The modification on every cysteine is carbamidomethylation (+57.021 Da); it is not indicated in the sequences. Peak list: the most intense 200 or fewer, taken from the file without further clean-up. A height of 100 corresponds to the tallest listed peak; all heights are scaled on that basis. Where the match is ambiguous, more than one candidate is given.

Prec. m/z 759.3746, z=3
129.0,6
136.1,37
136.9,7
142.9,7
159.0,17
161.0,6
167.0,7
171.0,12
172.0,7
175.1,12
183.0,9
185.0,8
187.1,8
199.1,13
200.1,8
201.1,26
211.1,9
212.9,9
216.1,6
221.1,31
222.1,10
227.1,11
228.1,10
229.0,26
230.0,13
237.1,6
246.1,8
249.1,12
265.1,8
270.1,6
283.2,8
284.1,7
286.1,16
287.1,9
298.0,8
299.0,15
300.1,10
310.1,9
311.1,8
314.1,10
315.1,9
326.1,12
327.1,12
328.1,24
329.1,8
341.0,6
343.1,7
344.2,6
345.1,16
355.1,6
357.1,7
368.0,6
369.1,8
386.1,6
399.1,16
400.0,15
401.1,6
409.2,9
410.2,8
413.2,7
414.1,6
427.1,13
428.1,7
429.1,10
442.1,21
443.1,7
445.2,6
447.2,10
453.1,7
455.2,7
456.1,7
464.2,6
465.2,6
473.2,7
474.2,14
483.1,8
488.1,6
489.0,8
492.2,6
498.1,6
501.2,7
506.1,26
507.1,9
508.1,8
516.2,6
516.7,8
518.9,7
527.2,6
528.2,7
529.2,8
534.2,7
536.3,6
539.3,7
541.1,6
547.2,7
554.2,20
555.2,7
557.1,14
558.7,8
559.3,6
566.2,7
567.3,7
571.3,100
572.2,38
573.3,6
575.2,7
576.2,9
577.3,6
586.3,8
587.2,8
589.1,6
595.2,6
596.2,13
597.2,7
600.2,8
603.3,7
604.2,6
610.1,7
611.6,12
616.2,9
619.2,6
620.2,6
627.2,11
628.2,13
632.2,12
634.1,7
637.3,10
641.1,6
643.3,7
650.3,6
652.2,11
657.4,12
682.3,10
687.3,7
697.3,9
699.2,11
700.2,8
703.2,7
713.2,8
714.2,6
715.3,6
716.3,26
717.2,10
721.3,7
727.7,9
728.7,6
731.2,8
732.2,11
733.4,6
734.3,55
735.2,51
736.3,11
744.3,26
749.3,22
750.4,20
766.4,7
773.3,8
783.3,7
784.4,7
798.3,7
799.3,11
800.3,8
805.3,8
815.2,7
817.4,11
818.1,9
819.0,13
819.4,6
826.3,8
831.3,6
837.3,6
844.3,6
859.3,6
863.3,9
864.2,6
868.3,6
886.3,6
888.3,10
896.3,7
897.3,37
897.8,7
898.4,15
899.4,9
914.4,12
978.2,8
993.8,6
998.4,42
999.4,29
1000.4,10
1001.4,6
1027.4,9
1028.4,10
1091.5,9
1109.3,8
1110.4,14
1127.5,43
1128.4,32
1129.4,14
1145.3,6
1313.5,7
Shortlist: {"TFSQEGVLTSVETYYPEVAR": "99%"}
Modified residues: none
Molecular formula: C102H154N24O35
Mass error: +0.5 ppm
Share of listed intensity explained: 30%
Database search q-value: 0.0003
Protein: Dihydropteroate synthase (Tery_0697, Q118E2)
Protein positions: 107-126
Residues the ladder does not order: T1-F2, S3-Q4, E5-V7, L8-T9, S10-V11
Marked peaks: y(5) at 571.3, y(6) at 734.3, y(9) at 1127.5, y(8) at 998.4, y(5) isotope at 572.2, y(7) at 897.3, imm. Y at 136.1, y(9) isotope at 1128.4, a(2) at 221.1, y(8) isotope at 999.4, y(6)-H2O at 716.3, y(3)-NH3 at 328.1, b(7) at 749.3, y(5)-NH3 at 554.2, y(3) at 345.1, y(4) at 474.2, y(1) at 175.1, b(6)-H2O at 632.2, b(2) at 249.1, y(11)++ at 657.4, b(7)-NH3 at 732.2, y(2) at 246.1, b(7)-H2O at 731.2, y(5)-NH3 isotope at 555.2, y(11) at 1313.5, b(4) at 464.2, b(7)-NH3 isotope at 733.4

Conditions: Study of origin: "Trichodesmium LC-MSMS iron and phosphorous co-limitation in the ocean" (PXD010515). The sample originates from Trichodesmium erythraeum IMS101. The proteins were cleaved with trypsin. The mass spectrometer was Orbitrap Fusion. Expect fragment mass errors of up to 0.5 m/z.